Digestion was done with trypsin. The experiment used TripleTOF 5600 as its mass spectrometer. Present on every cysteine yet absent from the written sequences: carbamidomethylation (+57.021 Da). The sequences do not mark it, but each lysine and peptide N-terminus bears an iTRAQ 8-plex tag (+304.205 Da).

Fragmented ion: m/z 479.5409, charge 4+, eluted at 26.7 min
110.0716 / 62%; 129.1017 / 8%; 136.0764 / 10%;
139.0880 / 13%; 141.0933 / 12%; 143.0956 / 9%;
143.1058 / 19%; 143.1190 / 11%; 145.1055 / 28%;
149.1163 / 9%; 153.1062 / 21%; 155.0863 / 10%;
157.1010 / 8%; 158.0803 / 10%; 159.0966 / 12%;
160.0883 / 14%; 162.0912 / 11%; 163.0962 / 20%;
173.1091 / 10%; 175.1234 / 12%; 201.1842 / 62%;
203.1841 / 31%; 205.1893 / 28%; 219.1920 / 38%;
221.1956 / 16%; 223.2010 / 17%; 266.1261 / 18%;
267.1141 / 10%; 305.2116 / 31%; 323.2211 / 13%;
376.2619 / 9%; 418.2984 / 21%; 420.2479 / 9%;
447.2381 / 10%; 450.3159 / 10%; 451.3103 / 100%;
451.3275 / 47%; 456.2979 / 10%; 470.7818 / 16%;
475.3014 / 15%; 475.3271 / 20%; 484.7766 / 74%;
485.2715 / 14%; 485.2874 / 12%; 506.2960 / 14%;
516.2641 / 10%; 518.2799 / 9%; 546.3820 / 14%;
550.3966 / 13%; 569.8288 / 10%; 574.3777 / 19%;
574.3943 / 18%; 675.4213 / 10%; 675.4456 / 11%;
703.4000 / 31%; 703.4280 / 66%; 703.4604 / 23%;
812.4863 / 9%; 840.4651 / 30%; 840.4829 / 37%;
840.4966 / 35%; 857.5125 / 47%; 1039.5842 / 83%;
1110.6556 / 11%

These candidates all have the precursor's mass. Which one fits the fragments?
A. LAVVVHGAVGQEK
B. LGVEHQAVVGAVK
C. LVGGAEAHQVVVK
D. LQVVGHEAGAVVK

Option B. b and y ions matched to peaks: 2 for A, 10 for B, 5 for C and 4 for D.

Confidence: 99%
What each peak is:
ion	m/z
imm. H	110.0716
whole tag	305.2116
b1	418.2984
y1	451.3103
b2	475.3271
b6^2+	484.7766
a3	546.3820
y2	550.3966
b8^2+	569.8288
b3	574.3943
b4	703.4280
b5	840.4829
b7	1039.5842